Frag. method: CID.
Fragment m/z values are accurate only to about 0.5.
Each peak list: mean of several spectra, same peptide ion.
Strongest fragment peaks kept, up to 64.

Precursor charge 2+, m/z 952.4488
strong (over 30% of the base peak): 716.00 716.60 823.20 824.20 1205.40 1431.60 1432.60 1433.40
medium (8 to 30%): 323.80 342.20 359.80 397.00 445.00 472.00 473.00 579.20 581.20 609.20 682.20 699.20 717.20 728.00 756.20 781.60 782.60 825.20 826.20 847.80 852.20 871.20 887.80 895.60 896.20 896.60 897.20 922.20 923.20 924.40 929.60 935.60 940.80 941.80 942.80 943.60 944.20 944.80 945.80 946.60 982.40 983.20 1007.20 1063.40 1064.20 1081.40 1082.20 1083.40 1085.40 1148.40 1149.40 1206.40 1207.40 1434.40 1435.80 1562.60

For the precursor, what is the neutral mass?
It is 1902.883 Da, since (m/z − 1.00728) × 2 gives that value.

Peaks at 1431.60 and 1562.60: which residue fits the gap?
The gap is 131.00, which matches methionine (M), residue mass 131.04.

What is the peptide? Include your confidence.
#1 LPMMPEGPEVPFC(+57.02)PFR (confidence 0.99)

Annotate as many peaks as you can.
445.00: a4; 473.00: b4; 579.20: y4; 699.20: b6; 716.00: y12²⁺; 756.20: b7; 823.20: y6; 824.20: y6 M+1; 922.20: y7; 943.60: precursor-H2O²⁺; 982.40: b9; 1063.40: b10-H2O; 1081.40: b10; 1148.40: y9; 1149.40: y9 M+1; 1205.40: y10; 1206.40: y10 M+1; 1431.60: y12; 1432.60: y12 M+1; 1562.60: y13

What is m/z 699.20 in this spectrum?
Identity of m/z 699.20: b6 - the first 6 residues (LPMMPE), charge 1+.

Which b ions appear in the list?
b4, b6, b7, b9 and b10.

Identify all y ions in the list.
y4, y6, y7, y9, y10, y12 and y13.